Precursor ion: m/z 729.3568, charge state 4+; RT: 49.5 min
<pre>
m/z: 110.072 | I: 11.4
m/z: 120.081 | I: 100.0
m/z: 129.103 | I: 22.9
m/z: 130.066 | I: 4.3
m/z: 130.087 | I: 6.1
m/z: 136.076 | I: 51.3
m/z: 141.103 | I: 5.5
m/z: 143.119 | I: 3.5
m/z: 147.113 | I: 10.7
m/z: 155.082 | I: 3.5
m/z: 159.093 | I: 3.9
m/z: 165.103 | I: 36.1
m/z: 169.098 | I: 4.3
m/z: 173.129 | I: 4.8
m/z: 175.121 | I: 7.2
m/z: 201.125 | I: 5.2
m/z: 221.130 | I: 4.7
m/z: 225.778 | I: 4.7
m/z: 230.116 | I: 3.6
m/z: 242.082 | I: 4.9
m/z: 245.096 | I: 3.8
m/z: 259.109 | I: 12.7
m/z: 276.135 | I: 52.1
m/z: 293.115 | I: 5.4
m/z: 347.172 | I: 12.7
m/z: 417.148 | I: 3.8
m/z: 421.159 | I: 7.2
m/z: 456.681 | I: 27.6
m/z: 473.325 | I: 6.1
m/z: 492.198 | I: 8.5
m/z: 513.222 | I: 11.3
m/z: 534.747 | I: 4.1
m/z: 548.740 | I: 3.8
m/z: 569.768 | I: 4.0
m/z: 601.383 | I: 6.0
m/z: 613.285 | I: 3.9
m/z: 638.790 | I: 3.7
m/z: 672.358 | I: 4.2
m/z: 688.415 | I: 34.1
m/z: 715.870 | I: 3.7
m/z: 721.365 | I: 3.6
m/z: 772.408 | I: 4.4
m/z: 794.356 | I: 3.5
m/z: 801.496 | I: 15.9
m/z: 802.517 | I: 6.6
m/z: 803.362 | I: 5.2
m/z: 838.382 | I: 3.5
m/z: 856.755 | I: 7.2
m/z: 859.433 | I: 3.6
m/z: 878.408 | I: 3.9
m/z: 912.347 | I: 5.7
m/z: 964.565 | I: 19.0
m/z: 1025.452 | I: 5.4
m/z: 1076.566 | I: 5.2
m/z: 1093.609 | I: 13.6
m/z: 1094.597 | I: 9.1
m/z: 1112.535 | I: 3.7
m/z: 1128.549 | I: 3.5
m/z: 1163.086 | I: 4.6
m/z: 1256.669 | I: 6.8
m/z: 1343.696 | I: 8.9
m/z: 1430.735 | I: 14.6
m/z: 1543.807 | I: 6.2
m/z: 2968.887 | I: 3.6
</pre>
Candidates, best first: {"FQAPM[+15.9949]GDGTHEAILSSYEYISQGLRK": "probable", "FQAP[+15.9949]MGDGTHEAILSSYEYISQGLRK": "outside chance"}
Intensity explained: 68%
Bond coverage: 14 of 25
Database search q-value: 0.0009
Measured neutral mass: 2913.398 Da
Residues the ladder does not order: F1-Q2, P4-D7, G8-I13, G23-R25
Annotated peaks, assuming the first:
imm(H)	110.07
imm(F)	120.08
y1-H2O	129.10
y1-NH3	130.09
imm(Y)	136.08
internal-AP-CO	141.10
y1	147.11
internal-AP	169.10
internal-LS-CO	173.13
internal-LS	201.13
internal-PM[+15.9949]	245.10
b2-NH3	259.11
b2	276.14
internal-YE	293.12
b3	347.17
internal-PM[+15.9949]GD	417.15
y4	473.33
y5	601.38
y11(2+)	672.36
y6	688.42
y12(2+)	715.87
y13(2+)	772.41
y7	801.50
y23(3+)	856.76
y8	964.57
y19(2+)	1076.57
y9	1093.61
y10	1256.67
y11	1343.70
y12	1430.74
y13	1543.81

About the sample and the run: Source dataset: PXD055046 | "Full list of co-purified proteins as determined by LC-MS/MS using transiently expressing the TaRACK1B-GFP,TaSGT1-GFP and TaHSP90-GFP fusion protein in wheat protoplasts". The sample is from Triticum aestivum. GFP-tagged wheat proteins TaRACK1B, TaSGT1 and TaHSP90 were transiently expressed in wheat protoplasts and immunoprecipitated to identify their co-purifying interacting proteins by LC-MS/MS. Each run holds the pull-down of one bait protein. Recorded for this sample: material: protoplasts; genotype: transient expression of TaSGT1-GFP; treatment: bait TaSGT1-GFP; time: 16 h after transfection; extract: immunoprecipitation eluate. Peptides were produced with trypsin as the protease. Note that fragmentation was by HCD.